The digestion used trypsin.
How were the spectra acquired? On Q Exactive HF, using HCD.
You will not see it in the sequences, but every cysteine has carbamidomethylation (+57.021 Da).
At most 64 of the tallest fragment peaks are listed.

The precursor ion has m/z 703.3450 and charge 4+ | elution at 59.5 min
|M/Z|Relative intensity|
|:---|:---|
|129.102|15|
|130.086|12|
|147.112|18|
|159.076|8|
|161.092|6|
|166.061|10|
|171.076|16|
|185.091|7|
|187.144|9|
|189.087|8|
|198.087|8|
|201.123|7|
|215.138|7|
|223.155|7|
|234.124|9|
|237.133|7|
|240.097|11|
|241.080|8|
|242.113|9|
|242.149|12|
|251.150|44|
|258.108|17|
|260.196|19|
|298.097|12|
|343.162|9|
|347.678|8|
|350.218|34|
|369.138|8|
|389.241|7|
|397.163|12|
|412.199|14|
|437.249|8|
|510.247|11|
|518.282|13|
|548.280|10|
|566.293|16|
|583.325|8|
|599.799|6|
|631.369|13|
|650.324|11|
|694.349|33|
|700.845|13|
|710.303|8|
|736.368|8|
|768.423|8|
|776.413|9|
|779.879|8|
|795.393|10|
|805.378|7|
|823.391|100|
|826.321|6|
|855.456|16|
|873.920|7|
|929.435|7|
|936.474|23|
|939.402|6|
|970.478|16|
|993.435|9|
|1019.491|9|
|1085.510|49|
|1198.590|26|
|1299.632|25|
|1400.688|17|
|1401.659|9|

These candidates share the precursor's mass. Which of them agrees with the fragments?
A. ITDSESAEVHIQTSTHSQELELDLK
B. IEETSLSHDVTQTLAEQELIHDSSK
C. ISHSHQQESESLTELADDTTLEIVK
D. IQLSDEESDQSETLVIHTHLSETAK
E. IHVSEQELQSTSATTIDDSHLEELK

It is E, IHVSEQELQSTSATTIDDSHLEELK. Matched b and y ions by option: 3 for A, 2 for B, 2 for C, 2 for D and 27 for E.

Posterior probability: 99%
Ion assignments: y1-H2O 129.102, y1-NH3 130.086, y1 147.112, int. SA 159.076, int. ST-CO 161.092, int. ST-H2O 171.076, int. TI-CO 187.144, int. ST 189.087, int. TI 215.138, a2 223.155, int. HV 237.133, int. EQ-H2O 240.097, int. LQ 242.149, b2 251.150, int. EQ 258.108, y2 260.196, b6(2+) 347.678, b3 350.218, y3 389.241, b7(2+) 412.199, b4 437.249, y4 518.282, b5-H2O 548.280, b5 566.293, y10(2+) 599.799, y5 631.369, y11(2+) 650.324, b6 694.349, y12(2+) 700.845, y13(2+) 736.368, y6 768.423, y14(2+) 779.879, a7 795.393, b7-H2O 805.378, b7 823.391, y7 855.456, y16(2+) 873.920, y17-NH3(2+) 929.435, b8 936.474, y8 970.478, y9 1085.510, y10 1198.590, y11 1299.632, y12 1400.688